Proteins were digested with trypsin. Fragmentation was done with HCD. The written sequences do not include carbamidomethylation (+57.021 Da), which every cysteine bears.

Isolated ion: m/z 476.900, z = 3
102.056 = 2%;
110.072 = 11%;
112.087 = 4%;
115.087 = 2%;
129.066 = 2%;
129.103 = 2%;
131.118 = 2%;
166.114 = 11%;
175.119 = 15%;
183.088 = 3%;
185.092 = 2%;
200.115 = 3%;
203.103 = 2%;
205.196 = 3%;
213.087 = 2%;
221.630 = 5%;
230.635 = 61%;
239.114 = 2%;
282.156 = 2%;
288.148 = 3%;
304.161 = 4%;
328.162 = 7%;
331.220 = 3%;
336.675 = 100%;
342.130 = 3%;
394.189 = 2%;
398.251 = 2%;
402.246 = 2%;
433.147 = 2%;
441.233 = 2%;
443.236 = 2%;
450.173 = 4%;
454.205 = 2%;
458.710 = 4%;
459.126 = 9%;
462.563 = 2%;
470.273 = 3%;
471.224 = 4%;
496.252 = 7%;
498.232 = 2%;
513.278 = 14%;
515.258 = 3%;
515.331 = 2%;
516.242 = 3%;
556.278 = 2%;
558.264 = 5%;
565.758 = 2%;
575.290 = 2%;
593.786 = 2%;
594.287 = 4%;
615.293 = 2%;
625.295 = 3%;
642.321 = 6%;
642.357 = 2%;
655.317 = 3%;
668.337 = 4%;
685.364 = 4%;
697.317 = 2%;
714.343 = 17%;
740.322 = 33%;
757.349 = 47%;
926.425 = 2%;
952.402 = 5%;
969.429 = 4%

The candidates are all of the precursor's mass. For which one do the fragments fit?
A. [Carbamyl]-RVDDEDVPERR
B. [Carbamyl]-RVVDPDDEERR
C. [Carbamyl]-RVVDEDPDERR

Final answer: C, [Carbamyl]-RVVDEDPDERR. In terms of matched b and y ions, the counts are 8 for A, 11 for B and 17 for C.

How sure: 0.99
Peak assignments:
y(5)^2+	336.675
y(3)^2+	230.635
b(6)	757.349
b(6)-NH3	740.322
y(1)	175.119
b(4)	513.278
y(2)^2+	166.114
y(5)-NH3^2+	328.162
b(4)-NH3	496.252
b(5)	642.321
b(8)-NH3	952.402
y(4)-NH3	558.264
y(3)-H2O^2+	221.630
imm. R-NH3	112.087
precursor-NH3^3+	471.224
y(7)^2+	458.710
b(8)	969.429
internal-EDP	342.130
y(2)	331.220
b(5)-NH3	625.295
y(5)-NH3	655.317
y(4)^2+	288.148
b(1)	200.115
internal-PDER	498.232
internal-DP	213.087
b(3)	398.251
imm. E	102.056
b(2)-NH3	282.156
y(3)-NH3	443.236
y(6)^2+	394.189
y(10)^2+	615.293
internal-DP-CO	185.092
y(9)^2+	565.758
y(4)	575.290